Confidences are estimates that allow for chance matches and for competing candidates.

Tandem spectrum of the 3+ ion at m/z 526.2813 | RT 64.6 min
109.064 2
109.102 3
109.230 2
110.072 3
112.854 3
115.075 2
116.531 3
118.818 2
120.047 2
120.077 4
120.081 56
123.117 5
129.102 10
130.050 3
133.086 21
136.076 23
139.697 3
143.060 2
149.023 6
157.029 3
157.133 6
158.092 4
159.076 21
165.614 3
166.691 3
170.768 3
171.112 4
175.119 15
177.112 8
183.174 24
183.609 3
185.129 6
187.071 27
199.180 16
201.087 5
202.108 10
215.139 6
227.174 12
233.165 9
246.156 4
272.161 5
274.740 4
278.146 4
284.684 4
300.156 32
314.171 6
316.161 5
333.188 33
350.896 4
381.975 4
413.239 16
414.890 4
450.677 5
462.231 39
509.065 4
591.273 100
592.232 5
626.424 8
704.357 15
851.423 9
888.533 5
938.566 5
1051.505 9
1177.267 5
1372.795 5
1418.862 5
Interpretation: DALLLAEFIEESAR
Est. probability: 99%
Calculated monoisotopic mass: 1575.8144 Da
Precursor mass error: +4.8 ppm
Bonds covered: 11 of 13
Source protein: Class II aldolase/adducin family protein (HA285_07030, A0A7J4MX77)
Species: Methanothermobacter thermautotrophicus
Stretches of unproven order: D1-A2, A6-E7
Matched peaks: 175.12 -> y1, 246.16 -> y2, 333.19 -> y3, 462.23 -> y4, 591.27 -> y5, 704.36 -> y6, 851.42 -> y7, 1051.51 -> y9, 187.07 -> b2, 300.16 -> b3, 413.24 -> b4, 158.09 -> y1-17, 316.16 -> y3-17, 159.08 -> a2, 272.16 -> a3, 157.13 -> internal AL-28, 185.13 -> internal AL, 199.18 -> internal LL-28, 201.09 -> internal AE, 227.17 -> internal LL, 314.17 -> internal LAE, 120.08 -> imm F

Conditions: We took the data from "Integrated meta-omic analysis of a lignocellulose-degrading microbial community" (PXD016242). Experimental condition: organism: SEM1b microbial consortium (Ruminiclostridium thermocellum, Coprothermobacter proteolyticus, Methanothermobacter thermautotrophicus and others); material: cells from culture; medium: spruce cellulose medium; time: 13 h. The sample was digested using trypsin. Acquisition: HCD on Q Exactive.